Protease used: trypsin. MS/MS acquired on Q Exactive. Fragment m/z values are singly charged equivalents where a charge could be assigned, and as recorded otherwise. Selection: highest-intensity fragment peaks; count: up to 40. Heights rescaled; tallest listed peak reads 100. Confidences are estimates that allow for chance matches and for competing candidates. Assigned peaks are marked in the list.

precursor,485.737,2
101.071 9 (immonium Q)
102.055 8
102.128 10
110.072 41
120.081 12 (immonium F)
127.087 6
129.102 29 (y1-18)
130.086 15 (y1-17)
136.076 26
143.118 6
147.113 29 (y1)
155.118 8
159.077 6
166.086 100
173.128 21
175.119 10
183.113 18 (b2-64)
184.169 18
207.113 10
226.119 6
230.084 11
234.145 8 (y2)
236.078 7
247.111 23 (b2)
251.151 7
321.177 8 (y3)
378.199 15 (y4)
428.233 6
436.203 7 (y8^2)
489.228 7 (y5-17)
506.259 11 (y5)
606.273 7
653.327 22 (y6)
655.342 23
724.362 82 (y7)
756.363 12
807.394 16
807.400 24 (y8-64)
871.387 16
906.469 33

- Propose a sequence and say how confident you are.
  VM[Oxidation]AFQGSSK
Match probability: 0.99